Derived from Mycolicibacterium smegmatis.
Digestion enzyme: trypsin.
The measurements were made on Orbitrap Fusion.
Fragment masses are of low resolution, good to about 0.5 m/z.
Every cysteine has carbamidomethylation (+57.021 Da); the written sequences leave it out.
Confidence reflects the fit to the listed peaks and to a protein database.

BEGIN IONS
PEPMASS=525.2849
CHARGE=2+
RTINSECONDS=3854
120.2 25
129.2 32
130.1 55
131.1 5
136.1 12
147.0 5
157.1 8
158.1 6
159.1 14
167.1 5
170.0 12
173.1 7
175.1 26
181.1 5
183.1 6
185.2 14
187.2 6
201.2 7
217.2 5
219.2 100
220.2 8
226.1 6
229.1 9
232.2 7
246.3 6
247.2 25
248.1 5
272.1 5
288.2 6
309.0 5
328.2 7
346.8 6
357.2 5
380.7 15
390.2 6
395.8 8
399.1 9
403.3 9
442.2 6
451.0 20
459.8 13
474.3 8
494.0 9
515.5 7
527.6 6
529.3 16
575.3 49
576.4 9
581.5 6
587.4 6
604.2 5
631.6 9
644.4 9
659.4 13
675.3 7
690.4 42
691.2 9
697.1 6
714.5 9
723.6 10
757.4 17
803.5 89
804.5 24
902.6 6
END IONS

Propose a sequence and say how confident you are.
FVLESDALR
Match probability: 99%
Not ruled out: nothing close

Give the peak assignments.
a2 219.2, y7 803.5, y6 690.4, y1 175.1, b2 247.2, y7 13C 804.5, b2-18 229.1, y1-18 157.1, y4 474.3, y2 288.2, y8 902.6

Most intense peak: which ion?
The peak at m/z 219.2 is a2: the first 2 residues (FV), charge 1+, minus CO.

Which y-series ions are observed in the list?
y1, y2, y4, y6, y7 and y8.

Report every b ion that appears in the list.
b2.

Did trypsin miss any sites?
The peptide contains none.